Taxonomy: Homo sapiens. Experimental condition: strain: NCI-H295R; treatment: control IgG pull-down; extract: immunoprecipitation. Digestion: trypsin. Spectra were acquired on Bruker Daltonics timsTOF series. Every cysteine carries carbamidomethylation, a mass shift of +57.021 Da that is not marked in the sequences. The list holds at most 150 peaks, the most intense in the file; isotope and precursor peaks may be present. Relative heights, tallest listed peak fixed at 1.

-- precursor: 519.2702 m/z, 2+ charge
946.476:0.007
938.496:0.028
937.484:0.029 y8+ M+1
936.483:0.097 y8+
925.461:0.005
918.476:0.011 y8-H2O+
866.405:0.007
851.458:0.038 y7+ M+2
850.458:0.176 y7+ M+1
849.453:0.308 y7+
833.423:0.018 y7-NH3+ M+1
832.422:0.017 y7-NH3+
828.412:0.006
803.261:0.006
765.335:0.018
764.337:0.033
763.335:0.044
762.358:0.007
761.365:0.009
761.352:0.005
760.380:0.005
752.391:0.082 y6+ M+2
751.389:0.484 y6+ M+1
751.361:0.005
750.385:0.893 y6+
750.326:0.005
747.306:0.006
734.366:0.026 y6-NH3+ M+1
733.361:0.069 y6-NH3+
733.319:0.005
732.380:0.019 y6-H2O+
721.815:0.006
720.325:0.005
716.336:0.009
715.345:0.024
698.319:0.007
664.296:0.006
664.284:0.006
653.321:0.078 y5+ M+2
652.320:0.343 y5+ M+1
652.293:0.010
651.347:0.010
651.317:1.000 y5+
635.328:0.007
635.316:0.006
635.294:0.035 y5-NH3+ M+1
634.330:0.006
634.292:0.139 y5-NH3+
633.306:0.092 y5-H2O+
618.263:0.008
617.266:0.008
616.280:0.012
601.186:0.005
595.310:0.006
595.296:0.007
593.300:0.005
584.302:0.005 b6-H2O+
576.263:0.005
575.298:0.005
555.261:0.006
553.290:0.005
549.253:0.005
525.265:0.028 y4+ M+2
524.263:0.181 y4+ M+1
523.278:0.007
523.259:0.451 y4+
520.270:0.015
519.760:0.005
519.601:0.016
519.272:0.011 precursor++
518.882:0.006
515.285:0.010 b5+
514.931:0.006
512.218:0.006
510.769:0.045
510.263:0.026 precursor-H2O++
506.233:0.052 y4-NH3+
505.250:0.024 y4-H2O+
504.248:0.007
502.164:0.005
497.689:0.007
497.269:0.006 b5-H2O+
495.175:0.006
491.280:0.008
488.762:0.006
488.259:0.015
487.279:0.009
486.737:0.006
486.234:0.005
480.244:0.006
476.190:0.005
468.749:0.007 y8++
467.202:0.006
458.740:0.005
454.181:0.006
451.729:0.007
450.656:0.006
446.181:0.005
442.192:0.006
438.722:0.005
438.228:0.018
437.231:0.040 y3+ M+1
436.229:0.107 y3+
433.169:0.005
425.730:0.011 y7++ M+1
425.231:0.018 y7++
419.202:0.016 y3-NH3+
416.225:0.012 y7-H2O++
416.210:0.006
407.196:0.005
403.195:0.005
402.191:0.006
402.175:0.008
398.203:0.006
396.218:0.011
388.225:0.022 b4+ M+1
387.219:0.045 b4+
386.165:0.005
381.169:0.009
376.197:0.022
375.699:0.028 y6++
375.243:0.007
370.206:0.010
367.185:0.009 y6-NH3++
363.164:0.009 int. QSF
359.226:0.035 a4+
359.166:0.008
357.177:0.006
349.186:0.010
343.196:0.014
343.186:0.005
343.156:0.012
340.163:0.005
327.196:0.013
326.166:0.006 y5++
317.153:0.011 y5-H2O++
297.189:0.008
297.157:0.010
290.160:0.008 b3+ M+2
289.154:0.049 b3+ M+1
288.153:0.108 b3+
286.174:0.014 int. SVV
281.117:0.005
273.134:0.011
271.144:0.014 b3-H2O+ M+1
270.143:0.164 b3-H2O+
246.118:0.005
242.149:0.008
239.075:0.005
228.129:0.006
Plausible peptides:
- TSVVQSFNR 99%
Mods: none
Formula: C44H72N14O15
Mass error: -4.2 ppm
Intensity explained: 86%
Residues whose order the peaks leave open: F7-R9